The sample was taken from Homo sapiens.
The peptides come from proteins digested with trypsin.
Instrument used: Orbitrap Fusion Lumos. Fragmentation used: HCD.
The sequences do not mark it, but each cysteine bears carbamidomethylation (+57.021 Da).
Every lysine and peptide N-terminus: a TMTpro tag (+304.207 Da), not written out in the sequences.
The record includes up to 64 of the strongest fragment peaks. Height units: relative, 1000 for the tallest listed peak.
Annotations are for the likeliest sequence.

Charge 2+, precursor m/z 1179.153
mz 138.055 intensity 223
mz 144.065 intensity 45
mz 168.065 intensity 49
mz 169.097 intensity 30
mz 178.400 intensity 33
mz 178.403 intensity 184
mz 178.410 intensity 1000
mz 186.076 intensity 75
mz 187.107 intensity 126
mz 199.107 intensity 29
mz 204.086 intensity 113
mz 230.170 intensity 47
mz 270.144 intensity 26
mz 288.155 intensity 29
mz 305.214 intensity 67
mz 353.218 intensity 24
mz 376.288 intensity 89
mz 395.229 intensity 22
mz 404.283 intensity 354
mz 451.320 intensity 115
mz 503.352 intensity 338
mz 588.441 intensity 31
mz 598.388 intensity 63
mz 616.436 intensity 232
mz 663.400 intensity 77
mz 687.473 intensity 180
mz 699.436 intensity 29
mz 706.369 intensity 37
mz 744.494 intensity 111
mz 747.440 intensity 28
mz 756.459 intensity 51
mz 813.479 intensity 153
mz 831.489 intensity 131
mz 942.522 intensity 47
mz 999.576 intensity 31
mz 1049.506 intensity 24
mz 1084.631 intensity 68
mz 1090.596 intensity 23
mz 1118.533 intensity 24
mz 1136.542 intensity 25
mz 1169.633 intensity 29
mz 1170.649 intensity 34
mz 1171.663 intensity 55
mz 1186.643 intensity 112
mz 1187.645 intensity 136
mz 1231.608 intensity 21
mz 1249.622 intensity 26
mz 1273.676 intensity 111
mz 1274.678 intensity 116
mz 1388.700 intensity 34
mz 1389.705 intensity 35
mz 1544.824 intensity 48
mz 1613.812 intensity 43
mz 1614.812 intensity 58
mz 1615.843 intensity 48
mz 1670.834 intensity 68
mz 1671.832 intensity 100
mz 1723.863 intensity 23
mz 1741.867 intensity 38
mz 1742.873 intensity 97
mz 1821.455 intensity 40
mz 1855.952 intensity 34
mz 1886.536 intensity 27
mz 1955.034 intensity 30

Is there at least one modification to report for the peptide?
The answer is no.

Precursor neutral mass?
Take the m/z, subtract 1.00728, multiply what remains by 2, and you get 2356.291 Da.

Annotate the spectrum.
y1 +K (451.320); y2 +F (598.388); y3 +T (699.436); y4 +G (756.459); y5 +G (813.479); y6 +E (942.522); y8 +PF (1186.643); y9 +S (1273.676); y10 +D (1388.700); y12 +PQ (1613.812); y13 +G (1670.834); y14 +A (1741.867); b1 +V (404.283); b2 +V (503.352); b3 +I (616.436); b4 +A (687.473); b5 +G (744.494); b8 +PQD (1084.631); b9 +S (1171.663); b12 +PFE (1544.824); y14-H2O (1723.863); a1 (376.288); a3 (588.441); precursor-NH3++ (1170.649); whole tag (305.214); y8 isotope (1187.645); y9 isotope (1274.678); y10 isotope (1389.705); y12 isotope (1614.812); y13 isotope (1671.832)

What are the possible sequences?
VVIAGPQDSPFEGGTFK - 99%

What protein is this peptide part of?
Ubiquitin-conjugating enzyme E2 N (UBE2N, P61088), residues 37 to 53.

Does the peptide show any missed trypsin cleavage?
Zero missed sites.

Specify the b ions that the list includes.
b1, b2, b3, b4, b5, b8, b9 and b12.